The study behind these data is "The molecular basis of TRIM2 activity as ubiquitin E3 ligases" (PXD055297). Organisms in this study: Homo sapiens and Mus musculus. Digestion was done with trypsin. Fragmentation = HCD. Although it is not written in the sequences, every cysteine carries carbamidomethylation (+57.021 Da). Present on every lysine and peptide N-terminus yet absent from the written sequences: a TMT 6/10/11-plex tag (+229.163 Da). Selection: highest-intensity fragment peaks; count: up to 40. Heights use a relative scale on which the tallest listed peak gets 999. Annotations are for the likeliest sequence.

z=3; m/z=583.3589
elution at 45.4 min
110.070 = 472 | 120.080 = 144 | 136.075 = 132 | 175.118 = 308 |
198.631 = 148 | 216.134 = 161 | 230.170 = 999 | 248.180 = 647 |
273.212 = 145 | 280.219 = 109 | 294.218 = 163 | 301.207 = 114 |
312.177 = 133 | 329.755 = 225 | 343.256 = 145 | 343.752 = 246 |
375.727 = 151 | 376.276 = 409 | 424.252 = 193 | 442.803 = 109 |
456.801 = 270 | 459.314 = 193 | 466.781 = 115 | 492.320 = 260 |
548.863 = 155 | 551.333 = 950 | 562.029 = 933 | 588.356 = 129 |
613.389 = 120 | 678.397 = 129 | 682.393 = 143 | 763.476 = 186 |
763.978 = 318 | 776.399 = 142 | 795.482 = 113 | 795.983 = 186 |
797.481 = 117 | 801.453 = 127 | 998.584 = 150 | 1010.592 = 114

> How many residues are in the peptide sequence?
9 amino acid residues.

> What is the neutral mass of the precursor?
Neutral mass: 1747.055 Da; formula: (m/z − 1.00728) × 3.

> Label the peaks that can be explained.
{"whole tag": 230.170, "b1++": 294.218, "b2++": 343.752, "y1": 376.276, "b4++": 456.801, "y2-CH4SO": 459.314, "b5++": 492.320, "b6++": 548.863, "parent-CH4SO+++": 562.029, "y3-CH4SO": 588.356, "b7++": 613.389}

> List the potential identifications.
{"KVPEALEM(+15.99)K": "very high"}

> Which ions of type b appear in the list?
b1, b2, b4, b5, b6 and b7.

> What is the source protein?
Gamma-aminobutyric acid receptor subunit alpha-3 (GABRA3, P34903, Homo sapiens), residues 373 to 381; the same sequence is also encoded elsewhere (other genes: 1).

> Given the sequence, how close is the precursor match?
From the calculated m/z, 583.3580, an error of +1.5 ppm follows.